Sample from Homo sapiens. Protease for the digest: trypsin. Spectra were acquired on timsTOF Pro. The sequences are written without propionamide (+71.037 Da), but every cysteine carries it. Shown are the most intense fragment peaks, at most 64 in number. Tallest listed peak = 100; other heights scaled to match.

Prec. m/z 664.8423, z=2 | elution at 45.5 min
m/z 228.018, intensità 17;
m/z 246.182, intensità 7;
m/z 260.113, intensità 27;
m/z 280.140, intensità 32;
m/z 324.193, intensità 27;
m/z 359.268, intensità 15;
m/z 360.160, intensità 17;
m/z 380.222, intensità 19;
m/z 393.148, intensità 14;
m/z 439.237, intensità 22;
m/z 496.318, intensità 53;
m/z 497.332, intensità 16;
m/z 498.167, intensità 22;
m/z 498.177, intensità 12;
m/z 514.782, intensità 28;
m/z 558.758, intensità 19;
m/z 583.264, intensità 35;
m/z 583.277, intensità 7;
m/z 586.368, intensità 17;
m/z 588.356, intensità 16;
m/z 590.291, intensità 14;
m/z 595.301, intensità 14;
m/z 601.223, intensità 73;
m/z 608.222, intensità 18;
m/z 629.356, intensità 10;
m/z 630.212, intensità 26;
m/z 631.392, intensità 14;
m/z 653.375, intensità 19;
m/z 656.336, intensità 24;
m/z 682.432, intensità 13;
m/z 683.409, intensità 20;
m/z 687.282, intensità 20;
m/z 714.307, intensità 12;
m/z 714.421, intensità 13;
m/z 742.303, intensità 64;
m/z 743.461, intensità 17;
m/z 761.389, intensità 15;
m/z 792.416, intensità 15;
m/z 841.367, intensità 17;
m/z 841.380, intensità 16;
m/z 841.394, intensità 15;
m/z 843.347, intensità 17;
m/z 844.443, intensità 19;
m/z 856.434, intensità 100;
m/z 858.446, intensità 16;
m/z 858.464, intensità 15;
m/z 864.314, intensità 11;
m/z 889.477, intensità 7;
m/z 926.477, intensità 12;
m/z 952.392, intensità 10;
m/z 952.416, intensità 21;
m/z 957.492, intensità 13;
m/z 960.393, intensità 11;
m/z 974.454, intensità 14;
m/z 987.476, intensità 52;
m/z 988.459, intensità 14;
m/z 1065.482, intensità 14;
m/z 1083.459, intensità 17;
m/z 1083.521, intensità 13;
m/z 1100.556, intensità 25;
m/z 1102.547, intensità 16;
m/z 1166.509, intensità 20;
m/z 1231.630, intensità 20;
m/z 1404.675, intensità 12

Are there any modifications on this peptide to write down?
No, none to report.

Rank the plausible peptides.
EVLMDCAHLVK (0.99)

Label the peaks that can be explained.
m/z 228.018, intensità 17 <?>;
m/z 246.182, intensità 7 <y2>;
m/z 260.113, intensità 27 <?>;
m/z 280.140, intensità 32 <?>;
m/z 324.193, intensità 27 <b3-H2O>;
m/z 359.268, intensità 15 <y3>;
m/z 360.160, intensità 17 <int LMD>;
m/z 380.222, intensità 19 <?>;
m/z 393.148, intensità 14 <?>;
m/z 439.237, intensità 22 <?>;
m/z 496.318, intensità 53 <y4>;
m/z 497.332, intensità 16 <?>;
m/z 498.167, intensità 22 <?>;
m/z 498.177, intensità 12 <int DCAH>;
m/z 514.782, intensità 28 <?>;
m/z 558.758, intensità 19 <?>;
m/z 583.264, intensità 35 <?>;
m/z 583.277, intensità 7 <?>;
m/z 586.368, intensità 17 <?>;
m/z 588.356, intensità 16 <?>;
m/z 590.291, intensità 14 <?>;
m/z 595.301, intensità 14 <?>;
m/z 601.223, intensità 73 <?>;
m/z 608.222, intensità 18 <?>;
m/z 629.356, intensità 10 <?>;
m/z 630.212, intensità 26 <?>;
m/z 631.392, intensità 14 <?>;
m/z 653.375, intensità 19 <?>;
m/z 656.336, intensità 24 <parent-NH3²⁺>;
m/z 682.432, intensità 13 <?>;
m/z 683.409, intensità 20 <?>;
m/z 687.282, intensità 20 <?>;
m/z 714.307, intensità 12 <?>;
m/z 714.421, intensità 13 <?>;
m/z 742.303, intensità 64 <?>;
m/z 743.461, intensità 17 <?>;
m/z 761.389, intensità 15 <?>;
m/z 792.416, intensità 15 <?>;
m/z 841.367, intensità 17 <?>;
m/z 841.380, intensità 16 <?>;
m/z 841.394, intensità 15 <?>;
m/z 843.347, intensità 17 <?>;
m/z 844.443, intensità 19 <?>;
m/z 856.434, intensità 100 <y7>;
m/z 858.446, intensità 16 <?>;
m/z 858.464, intensità 15 <?>;
m/z 864.314, intensità 11 <?>;
m/z 889.477, intensità 7 <?>;
m/z 926.477, intensità 12 <?>;
m/z 952.392, intensità 10 <b8-H2O>;
m/z 952.416, intensità 21 <?>;
m/z 957.492, intensità 13 <?>;
m/z 960.393, intensità 11 <?>;
m/z 974.454, intensità 14 <?>;
m/z 987.476, intensità 52 <y8>;
m/z 988.459, intensità 14 <?>;
m/z 1065.482, intensità 14 <b9-H2O>;
m/z 1083.459, intensità 17 <?>;
m/z 1083.521, intensità 13 <y9-NH3>;
m/z 1100.556, intensità 25 <y9>;
m/z 1102.547, intensità 16 <?>;
m/z 1166.509, intensità 20 <?>;
m/z 1231.630, intensità 20 <?>;
m/z 1404.675, intensità 12 <?>